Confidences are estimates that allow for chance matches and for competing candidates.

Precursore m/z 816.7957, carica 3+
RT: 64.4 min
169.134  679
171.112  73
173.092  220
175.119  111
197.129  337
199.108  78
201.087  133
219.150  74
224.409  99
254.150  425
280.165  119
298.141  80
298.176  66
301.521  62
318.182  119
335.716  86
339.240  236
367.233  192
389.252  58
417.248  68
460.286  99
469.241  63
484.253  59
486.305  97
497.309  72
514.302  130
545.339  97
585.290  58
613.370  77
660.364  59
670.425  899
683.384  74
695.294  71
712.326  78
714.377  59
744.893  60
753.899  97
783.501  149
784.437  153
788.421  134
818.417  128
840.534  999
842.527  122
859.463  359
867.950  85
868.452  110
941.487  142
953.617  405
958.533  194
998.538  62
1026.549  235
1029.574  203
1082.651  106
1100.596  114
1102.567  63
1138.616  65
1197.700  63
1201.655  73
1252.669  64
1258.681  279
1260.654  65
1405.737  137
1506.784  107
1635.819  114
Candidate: KAPTVWTPGSLNNEIGLPLTALR
Match confidence: confident
Monoisotopic mass: 2447.3536 Da; Bonds covered: 12 of 22; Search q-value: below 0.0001; Stretches of unproven order: K1-V5, P8-L11, P18-L19, T20-L22
Peak labels: 175.119: y_1; 280.165: b_3-NH3; 298.176: internal PTV; 335.716: y_6^2; 460.286: y_4; 469.241: internal PGSLN; 484.253: internal PTVW; 497.309: b_5; 670.425: y_6; 683.384: b_6; 783.501: y_7; 784.437: b_7; 840.534: y_8; 953.617: y_9; 1082.651: y_10; 1138.616: b_11; 1252.669: b_12

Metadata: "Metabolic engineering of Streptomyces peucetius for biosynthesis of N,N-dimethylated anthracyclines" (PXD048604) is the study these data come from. The biological source of the sample is Streptomyces peucetius subsp. caesius. Enzyme: trypsin. How were the spectra acquired? On Q Exactive HF, using HCD.